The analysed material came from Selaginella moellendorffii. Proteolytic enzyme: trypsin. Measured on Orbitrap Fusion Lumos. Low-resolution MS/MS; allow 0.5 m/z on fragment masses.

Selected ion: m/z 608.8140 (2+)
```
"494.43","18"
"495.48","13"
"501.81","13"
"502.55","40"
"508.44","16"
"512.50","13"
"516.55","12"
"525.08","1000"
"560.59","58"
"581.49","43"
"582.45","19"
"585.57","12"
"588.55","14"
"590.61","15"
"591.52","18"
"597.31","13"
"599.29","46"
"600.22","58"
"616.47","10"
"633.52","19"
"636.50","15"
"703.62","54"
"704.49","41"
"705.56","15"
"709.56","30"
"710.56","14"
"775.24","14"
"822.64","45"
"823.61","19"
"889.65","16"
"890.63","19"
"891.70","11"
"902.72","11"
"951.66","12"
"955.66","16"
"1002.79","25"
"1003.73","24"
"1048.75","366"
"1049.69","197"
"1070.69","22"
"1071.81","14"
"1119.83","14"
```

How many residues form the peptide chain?
11 amino acid residues.

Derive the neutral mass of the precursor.
The expression (m/z − 1.00728) × 2 evaluates to 1215.613 Da.

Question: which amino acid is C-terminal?
Lysine (K)

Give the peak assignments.
581.49 (y5), 709.56 (y6 +Q), 822.64 (y7 +L), 1048.75 (y9 +PE), 525.08 (y9^2+), 560.59 (y10^2+ +A), 1070.69 (b10), 600.22 (parent-18^2+), 582.45 (y5 isotope), 710.56 (y6 isotope), 823.61 (y7 isotope), 1049.69 (y9 isotope), 1071.81 (b10 isotope)

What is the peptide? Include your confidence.
#1 PAPELQGYVDK | almost certain